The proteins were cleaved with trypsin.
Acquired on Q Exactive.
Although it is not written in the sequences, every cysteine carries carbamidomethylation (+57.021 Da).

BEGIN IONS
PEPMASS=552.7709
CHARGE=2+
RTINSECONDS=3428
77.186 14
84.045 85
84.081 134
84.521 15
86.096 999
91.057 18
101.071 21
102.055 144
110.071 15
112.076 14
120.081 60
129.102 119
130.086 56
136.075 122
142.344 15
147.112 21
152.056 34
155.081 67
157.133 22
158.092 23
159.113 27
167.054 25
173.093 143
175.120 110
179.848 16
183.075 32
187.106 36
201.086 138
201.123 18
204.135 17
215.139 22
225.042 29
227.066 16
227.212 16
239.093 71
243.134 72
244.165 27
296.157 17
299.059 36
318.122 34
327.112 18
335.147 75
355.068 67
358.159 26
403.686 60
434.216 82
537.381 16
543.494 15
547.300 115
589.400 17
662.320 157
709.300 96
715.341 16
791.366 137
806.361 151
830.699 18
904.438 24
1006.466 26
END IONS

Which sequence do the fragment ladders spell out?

In neutral form, the 2+ precursor at m/z 552.7709 has a mass of 1103.527 Da.

From the C-terminus, the y series, with water plus one proton (19.018) as its origin:
y1 175.120: +156.102 = R
y2 335.147: +160.027 = C(+57.02)
y3 434.216: +99.069 = V
y4 547.300: +113.084 = L/I
y5 662.320: +115.020 = D
y6 791.366: +129.046 = E
y7 904.438: +113.072 = L/I
From the end of the y ladder to the whole peptide (MH+): 200.10 = a gap that may be A + E, or L/I + S, or T + V (this step gives no order)

These singly charged ions give only part of the sequence: (200.10 Da)LEDLVCR. Mass does not tell L from I, so L stands for either.

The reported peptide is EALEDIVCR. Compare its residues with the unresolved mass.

The gap of 200.10 is EA, calculated 200.080.
Total: 1103.528 Da calculated, 1103.527 Da from the precursor.

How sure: 99%
Peak annotations:
immonium E-H2O 84.045
immonium L/I 86.096
a1+ 102.055
y1-NH3+ 158.092
a2+ 173.093
y1+ 175.120
b2-H2O+ 183.075
b2+ 201.086
int(LE-CO) 215.139
int(LE) 243.134
b3-H2O+ 296.157
y2-NH3+ 318.122
y2+ 335.147
int(LED) 358.159
y3+ 434.216
y4+ 547.300
y5+ 662.320
y6+ 791.366
y7+ 904.438